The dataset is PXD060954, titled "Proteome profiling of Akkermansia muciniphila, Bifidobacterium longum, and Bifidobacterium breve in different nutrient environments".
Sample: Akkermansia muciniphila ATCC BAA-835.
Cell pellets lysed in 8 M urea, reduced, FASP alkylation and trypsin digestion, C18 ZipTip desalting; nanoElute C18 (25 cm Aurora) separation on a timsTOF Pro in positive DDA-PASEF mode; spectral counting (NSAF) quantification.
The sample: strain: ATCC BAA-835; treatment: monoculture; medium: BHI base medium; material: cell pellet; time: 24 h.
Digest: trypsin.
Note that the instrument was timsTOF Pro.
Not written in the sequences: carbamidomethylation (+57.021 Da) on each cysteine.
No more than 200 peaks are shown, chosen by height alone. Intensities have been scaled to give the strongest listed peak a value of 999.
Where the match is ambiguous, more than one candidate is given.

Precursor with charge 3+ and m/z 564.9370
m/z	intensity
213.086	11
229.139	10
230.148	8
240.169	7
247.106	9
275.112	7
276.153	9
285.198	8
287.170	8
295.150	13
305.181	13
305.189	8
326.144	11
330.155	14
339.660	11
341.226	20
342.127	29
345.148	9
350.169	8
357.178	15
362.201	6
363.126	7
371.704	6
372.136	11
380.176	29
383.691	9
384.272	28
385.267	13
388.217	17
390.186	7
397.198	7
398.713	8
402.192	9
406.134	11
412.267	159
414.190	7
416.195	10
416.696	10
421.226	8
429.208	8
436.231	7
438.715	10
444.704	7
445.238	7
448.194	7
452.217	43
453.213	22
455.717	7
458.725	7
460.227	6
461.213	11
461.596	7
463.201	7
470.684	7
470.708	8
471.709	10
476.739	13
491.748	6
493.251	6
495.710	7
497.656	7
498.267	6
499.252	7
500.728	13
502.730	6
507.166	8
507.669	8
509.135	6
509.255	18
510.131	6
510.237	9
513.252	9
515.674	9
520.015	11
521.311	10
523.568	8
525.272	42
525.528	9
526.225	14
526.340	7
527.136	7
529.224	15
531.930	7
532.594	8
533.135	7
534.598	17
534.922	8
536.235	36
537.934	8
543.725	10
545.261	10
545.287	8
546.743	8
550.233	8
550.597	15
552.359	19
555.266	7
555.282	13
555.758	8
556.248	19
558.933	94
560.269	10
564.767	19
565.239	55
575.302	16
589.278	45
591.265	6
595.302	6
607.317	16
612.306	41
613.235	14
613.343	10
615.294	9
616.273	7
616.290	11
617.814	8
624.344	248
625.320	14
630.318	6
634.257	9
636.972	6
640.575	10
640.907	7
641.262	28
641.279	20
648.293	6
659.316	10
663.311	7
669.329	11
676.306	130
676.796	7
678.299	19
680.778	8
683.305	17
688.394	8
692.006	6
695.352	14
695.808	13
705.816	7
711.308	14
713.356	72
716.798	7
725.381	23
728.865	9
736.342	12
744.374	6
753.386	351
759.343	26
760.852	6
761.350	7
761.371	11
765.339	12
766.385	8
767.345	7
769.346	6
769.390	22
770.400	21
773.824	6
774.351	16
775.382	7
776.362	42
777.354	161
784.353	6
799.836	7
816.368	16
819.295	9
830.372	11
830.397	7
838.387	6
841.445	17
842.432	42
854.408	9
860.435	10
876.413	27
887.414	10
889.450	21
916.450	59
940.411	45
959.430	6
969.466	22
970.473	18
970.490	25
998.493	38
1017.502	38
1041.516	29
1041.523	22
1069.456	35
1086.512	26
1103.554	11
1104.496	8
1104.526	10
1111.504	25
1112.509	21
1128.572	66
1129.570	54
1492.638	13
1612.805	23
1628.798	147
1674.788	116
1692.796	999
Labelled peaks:
- 305.181: y_3 +GTK
- 452.217: y_4 +M[Oxidation]
- 589.278: y_5 +H
- 676.306: y_6 +S
- 777.354: y_7 +T
- 940.411: y_8 +Y
- 470.708: y_8++
- 1069.456: y_9 +E
- 641.279: y_11++ +PD
- 676.796: y_12++ +A
- 341.226: b_3 +RIA
- 412.267: b_4 +A
- 624.344: b_6 +PD
- 753.386: b_7 +E
- 916.450: b_8 +Y
- 458.725: b_8++
- 1017.502: b_9 +T
- 509.255: b_9++
- 1104.526: b_10 +S
- 230.148: y_2-H2O
- 287.170: y_3-H2O
- 388.217: y_4-CH4SO
- 612.306: y_6-CH4SO
- 713.356: y_7-CH4SO
- 759.343: y_7-H2O
- 380.176: y_7-H2O++
- 876.413: y_8-CH4SO
- 438.715: y_8-CH4SO++
- 526.225: y_9-H2O++
- 607.317: b_6-NH3
- 1086.512: b_10-H2O
- 765.339: b_14-NH3++
- 384.272: a_4
- 558.933: prec-H2O+++
- 1692.796: prec
- 326.144: int(TSH)
- 342.127: int(PDE)
Leading candidate: RIAAPDEYTSHM[Oxidation]GTK
Confidence: 99%
Other possibilities: none
Modifications: oxidation on M12
Mass error: -2.7 ppm
Cleavages seen: 9 of 14
Source protein: Beta-ketoacyl-[acyl-carrier-protein] synthase III (fabH, B2UPJ0)
Precursor neutral mass: 1691.789 Da